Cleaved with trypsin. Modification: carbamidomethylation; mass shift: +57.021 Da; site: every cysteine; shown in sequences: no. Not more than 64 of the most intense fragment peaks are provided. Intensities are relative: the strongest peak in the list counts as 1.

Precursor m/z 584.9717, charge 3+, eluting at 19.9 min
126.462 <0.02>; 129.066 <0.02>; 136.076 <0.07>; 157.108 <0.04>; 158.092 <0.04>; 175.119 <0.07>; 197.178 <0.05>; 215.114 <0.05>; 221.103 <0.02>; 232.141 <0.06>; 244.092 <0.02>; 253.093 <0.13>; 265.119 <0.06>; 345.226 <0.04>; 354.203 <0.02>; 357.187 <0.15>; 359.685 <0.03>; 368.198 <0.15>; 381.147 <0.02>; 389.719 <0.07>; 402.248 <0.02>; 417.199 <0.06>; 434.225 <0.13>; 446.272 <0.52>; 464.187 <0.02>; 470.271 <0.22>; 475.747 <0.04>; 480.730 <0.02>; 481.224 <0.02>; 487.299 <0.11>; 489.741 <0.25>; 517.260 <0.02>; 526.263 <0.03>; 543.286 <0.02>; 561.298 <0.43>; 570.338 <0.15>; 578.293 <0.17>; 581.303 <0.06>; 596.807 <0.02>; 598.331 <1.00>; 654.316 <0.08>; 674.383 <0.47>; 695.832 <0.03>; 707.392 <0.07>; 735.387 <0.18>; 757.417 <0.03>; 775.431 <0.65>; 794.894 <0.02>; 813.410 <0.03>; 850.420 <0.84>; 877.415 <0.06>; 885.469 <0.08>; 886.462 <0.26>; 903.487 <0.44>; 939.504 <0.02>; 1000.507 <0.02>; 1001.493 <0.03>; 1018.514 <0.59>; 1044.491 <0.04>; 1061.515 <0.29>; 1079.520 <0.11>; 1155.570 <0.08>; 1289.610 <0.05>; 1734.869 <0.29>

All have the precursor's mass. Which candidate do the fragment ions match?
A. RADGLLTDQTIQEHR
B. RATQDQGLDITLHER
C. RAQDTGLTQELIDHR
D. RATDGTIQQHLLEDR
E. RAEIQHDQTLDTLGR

The answer is E, RAEIQHDQTLDTLGR.

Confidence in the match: 0.99
Peak assignments: y1-H2O = 157.108; y1-NH3 = 158.092; y1 = 175.119; y2-NH3 = 215.114; y2 = 232.141; int(DQ) = 244.092; int(HD) = 253.093; y3 = 345.226; b3 = 357.187; b6-NH3 2+ = 359.685; b6 2+ = 368.198; b7-NH3 2+ = 417.199; y4 = 446.272; b4 = 470.271; b8-H2O 2+ = 480.730; b8-NH3 2+ = 481.224; b8 2+ = 489.741; y5-H2O = 543.286; y5 = 561.298; a5 = 570.338; y10 2+ = 578.293; b5-NH3 = 581.303; b10 2+ = 596.807; b5 = 598.331; b11 2+ = 654.316; y6 = 674.383; b12-H2O 2+ = 695.832; a6 = 707.392; b6 = 735.387; y7-H2O = 757.417; y7 = 775.431; b7 = 850.420; y8-NH3 = 886.462; y8 = 903.487; y9-H2O = 1000.507; y9-NH3 = 1001.493; y9 = 1018.514; b9-H2O = 1061.515; b9 = 1079.520; y10 = 1155.570; b11-H2O = 1289.610